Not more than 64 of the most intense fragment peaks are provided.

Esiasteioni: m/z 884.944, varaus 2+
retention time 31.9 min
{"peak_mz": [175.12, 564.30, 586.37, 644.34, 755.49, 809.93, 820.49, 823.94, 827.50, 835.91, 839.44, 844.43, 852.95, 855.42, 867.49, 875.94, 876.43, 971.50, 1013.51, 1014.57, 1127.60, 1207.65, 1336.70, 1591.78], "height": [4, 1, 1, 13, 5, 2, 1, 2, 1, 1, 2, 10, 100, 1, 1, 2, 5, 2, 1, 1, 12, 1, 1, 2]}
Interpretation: RM[+15.9949]EELHNQEVQK[+56.0262]R
ID confidence: low, 40%
Observed mass: 1767.873 Da
Fragment matches: y1 +R = 175.12 | y4 +VQK[+56.0262] = 586.37 | y9 = 1207.65 | y10 +E = 1336.70 | precursor-CH4SO^2 = 852.95 | precursor-H2O^2 = 875.94 | precursor-NH3^2 = 876.43

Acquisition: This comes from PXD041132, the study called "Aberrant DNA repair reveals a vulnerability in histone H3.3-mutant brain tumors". Taxonomy: Homo sapiens. The study asks how pediatric glioma histone H3.3 mutations (K27M, G34R, G34V) affect histone modifications alongside aberrant DNA repair. U2OS cells expressing SNAP-tagged wild-type or mutant H3.3 were extracted, and histone bands were profiled for post-translational modifications by label-free LC-MS/MS, with solvent blanks included. Recorded for this sample: strain: U2OS; material: cells (histone gel bands from total extract). Proteolysis was carried out with trypsin. Recorded with HCD fragmentation (instrument: Q Exactive HF).